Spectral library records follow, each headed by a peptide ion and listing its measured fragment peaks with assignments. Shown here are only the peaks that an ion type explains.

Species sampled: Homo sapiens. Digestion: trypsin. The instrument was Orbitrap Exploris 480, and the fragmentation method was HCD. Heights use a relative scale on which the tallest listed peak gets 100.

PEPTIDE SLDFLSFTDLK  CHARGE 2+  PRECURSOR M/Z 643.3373
120.081	7 imm(F)
129.102	2 y1-H2O
130.086	2 y1-NH3
147.113	5 y1
173.128	100 a2
201.123	38 b2
229.118	3 int. LD
233.165	2 int. FL-CO
235.108	11 int. SF
260.197	9 y2
261.160	2 int. FL
263.102	7 int. DF
298.140	1 b3-H2O
303.170	1 y5-H2O²⁺
316.150	40 b3
330.181	2 int. FLS-H2O
348.191	1 int. FLS
364.150	2 int. FTD
375.224	5 y3
376.187	4 int. LDF
435.223	7 a4
445.208	5 b4-H2O
451.182	4 int. SFTD
463.218	9 b4
476.271	7 y4
548.307	3 a5
558.291	2 b5-H2O
576.302	2 b5
623.339	11 y5
692.361	2 y6-H2O
710.371	49 y6
805.445	2 y7-H2O
823.455	34 y7
952.516	1 y8-H2O
970.523	24 y8
1067.540	4 y9-H2O
1085.550	65 y9
Confidence in the match: 0.99